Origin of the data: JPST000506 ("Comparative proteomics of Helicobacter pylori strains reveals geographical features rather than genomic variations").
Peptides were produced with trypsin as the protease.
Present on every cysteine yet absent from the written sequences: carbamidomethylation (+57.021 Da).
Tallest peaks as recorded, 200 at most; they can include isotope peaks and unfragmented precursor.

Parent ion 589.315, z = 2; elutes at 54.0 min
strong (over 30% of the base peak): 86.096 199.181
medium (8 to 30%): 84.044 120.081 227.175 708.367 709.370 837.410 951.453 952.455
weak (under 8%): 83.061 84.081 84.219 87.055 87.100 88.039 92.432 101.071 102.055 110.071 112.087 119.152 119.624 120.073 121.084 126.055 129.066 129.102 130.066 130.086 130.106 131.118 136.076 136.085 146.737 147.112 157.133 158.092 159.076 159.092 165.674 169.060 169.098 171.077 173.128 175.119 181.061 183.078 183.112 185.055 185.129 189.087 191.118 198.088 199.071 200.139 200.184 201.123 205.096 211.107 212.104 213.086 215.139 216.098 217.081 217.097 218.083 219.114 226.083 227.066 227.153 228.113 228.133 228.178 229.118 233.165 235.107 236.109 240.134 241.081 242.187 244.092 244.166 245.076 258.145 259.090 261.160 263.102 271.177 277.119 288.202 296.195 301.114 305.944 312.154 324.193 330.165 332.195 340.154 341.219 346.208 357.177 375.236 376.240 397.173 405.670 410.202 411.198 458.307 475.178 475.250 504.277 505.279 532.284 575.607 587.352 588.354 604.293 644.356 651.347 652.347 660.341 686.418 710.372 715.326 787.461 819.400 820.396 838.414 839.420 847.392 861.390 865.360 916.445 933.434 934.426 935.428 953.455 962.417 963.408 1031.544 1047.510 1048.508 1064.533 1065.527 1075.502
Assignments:
175.119: y1 +R
288.202: y2 +L
375.236: y3 +S
504.277: y4 +E
651.347: y5 +F
708.367: y6 +G
837.410: y7 +E
951.453: y8 +N
1064.533: y9 +L
227.175: b2 +LL
341.219: b3 +N
158.092: y1-NH3
271.177: y2-NH3
819.400: y7-H2O
410.202: y7-H2O++
933.434: y8-H2O
934.426: y8-NH3
1047.510: y9-NH3
324.193: b3-NH3
199.181: a2
173.128: int(SL-CO)
183.112: int(SL-H2O)
189.087: int(ES-CO)
199.071: int(ES-H2O)
200.139: int(LN-CO)
201.123: int(SL)
205.096: int(GF)
216.098: int(NE-CO)
217.081: int(ES)
226.083: int(NE-H2O)
228.133: int(LN)
244.092: int(NE)
277.119: int(FE)
301.114: int(NEG)
312.154: int(ESL-H2O)
330.165: int(ESL)
357.177: int(LNE)
84.044: immonium E-H2O
86.096: immonium L/I
87.055: immonium N
102.055: immonium E
112.087: immonium R-NH3
120.081: immonium F
87.100: immonium L/I 13C
121.084: immonium F 13C
200.184: a2 13C
218.083: int(ES) 13C
228.178: b2 13C
376.240: y3 13C
505.279: y4 13C
652.347: y5 13C
709.370: y6 13C
710.372: y6 13C2
820.396: y7-H2O 13C
838.414: y7 13C
839.420: y7 13C2
935.428: y8-NH3 13C
952.455: y8 13C
953.455: y8 13C2
1048.508: y9-NH3 13C
1065.527: y9 13C
Peptide matches: {"LLNEGFESLR": 0.99}
Modifications: none
Elemental formula: C52H84N14O17
Intensity explained: 82%
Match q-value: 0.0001
Protein: Probable transcriptional regulatory protein jhp_0149 (jhp_0149, Q9ZMR9)
Species: Helicobacter pylori
Measured neutral mass: 1176.615 Da